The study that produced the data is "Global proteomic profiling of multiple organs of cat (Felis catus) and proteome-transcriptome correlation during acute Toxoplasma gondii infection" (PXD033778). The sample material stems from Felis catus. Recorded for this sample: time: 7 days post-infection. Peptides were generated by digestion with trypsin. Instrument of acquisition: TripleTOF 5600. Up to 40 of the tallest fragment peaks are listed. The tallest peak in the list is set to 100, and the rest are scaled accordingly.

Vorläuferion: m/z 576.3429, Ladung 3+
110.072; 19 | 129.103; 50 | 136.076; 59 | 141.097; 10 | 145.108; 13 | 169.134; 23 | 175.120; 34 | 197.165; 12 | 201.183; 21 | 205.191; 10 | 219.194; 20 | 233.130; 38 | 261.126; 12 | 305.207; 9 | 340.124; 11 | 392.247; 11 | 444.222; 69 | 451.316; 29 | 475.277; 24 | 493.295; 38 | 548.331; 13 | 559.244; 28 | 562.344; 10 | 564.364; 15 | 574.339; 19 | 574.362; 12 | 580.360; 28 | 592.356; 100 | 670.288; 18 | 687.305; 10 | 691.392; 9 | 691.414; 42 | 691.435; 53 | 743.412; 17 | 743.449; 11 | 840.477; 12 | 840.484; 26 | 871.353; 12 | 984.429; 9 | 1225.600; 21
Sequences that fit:
- [iTRAQ8plex]-STVVPVPYEK[iTRAQ8plex] [almost certain]
Modifications: an iTRAQ 8-plex tag on the N-terminus and an iTRAQ 8-plex tag on K10
Chemical formula: C66[13C]14H131N17[15N]2O22
Theoretical neutral mass: 1726.0126 Da
Cleavages seen: 8 of 9
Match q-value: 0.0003
Observed mass: 1726.007 Da
Peaks accounted for: 136.076 [immonium Y]; 233.130 [internal PY-CO]; 261.126 [internal PY]; 392.247 [b1]; 451.316 [y1]; 475.277 [b2-H2O]; 493.295 [b2]; 562.344 [y2-H2O]; 564.364 [a3]; 574.362 [b3-H2O]; 580.360 [y2]; 592.356 [b3]; 691.435 [b4]; 743.412 [y3]; 840.477 [y4]